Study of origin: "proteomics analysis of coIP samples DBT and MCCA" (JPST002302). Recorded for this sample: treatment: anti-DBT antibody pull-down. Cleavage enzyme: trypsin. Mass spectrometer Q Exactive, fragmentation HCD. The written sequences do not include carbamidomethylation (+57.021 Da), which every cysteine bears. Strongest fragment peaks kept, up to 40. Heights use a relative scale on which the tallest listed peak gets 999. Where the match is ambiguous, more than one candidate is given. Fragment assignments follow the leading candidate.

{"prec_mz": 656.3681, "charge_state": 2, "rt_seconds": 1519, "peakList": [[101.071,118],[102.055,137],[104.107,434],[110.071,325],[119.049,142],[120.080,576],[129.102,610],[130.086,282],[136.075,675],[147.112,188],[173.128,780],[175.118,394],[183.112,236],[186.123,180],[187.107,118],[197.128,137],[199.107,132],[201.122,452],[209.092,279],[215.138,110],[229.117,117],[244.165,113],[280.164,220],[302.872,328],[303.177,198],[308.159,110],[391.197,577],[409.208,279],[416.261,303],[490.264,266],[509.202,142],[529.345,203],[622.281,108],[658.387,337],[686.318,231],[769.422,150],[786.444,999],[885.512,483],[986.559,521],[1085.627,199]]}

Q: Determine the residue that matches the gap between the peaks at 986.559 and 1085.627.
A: The separation is 99.068, consistent with valine (V) at residue mass 99.068.

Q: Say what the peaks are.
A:
101.071,imm. Q
102.055,a1
175.118,y1
199.107,a2
209.092,b2-H2O
303.177,y2
308.159,b3-H2O
409.208,b4-H2O
416.261,y3
529.345,y4
658.387,y5
769.422,y6-NH3
786.444,y6
885.512,y7
986.559,y8
1085.627,y9

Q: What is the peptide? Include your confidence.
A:
* EPVTVQEILQR, 0.99

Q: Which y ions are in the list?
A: y1, y2, y3, y4, y5, y6, y7, y8 and y9.